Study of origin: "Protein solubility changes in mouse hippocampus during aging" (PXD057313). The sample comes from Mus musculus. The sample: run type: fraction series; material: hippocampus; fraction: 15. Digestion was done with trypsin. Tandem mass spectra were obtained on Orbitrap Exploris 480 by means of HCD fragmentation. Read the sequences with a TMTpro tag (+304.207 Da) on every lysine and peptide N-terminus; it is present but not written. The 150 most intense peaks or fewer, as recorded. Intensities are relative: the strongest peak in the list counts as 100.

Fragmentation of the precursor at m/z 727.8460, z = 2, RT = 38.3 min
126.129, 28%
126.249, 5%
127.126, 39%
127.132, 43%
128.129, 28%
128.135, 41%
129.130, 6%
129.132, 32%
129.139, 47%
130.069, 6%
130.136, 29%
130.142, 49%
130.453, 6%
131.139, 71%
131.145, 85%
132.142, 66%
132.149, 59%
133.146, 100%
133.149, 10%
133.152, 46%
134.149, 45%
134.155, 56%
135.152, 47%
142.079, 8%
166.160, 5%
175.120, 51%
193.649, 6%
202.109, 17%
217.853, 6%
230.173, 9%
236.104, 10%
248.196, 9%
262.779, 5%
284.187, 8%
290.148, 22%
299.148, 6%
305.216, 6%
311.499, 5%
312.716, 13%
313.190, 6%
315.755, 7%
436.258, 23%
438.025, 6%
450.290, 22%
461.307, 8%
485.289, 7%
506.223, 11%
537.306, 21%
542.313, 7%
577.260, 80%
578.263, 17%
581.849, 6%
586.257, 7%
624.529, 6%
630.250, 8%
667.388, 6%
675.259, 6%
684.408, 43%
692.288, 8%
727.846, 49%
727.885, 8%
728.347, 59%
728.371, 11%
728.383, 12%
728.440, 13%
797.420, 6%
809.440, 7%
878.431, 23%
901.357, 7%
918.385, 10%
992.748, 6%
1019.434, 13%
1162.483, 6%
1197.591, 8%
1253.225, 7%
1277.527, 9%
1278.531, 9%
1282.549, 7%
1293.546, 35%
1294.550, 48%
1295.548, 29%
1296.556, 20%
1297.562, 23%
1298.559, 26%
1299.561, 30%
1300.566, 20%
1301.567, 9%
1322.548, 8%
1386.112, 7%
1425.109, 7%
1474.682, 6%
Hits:
1. MTPEDASEDR (secure)
Formula: C52[13C]7H96N14[15N]2O24S | Calculated monoisotopic mass: 1453.6680 Da | Mass error: +6.5 ppm | Share of listed intensity explained: 68% | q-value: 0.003 | Source protein: Processing of 1, ribonuclease P/MRP family, (S. cerevisiae) (Pop1, Q8K205) | Organism: Mus musculus | Order taken from the database: P3-E4, S7-E8
Annotated peaks:
reporter ion: 126.129
reporter ion: 127.126
reporter ion: 127.132
reporter ion: 128.129
reporter ion: 128.135
reporter ion: 129.130
reporter ion: 129.132
reporter ion: 129.139
reporter ion: 130.136
reporter ion: 130.142
reporter ion: 131.139
reporter ion: 131.145
reporter ion: 132.142
reporter ion: 132.149
reporter ion: 133.146
reporter ion: 133.149
reporter ion: 133.152
reporter ion: 134.149
reporter ion: 134.155
reporter ion: 135.152
y1: 175.120
y2: 290.148
intact tag: 305.216
b1: 436.258
y4: 506.223
b2: 537.306
y5: 577.260
y5 isotope: 578.263
y6-NH3: 675.259
y6: 692.288
precursor^2: 727.846
precursor^2 isotope: 728.347
b5: 878.431
y8-NH3: 901.357
y8: 918.385
y9: 1019.434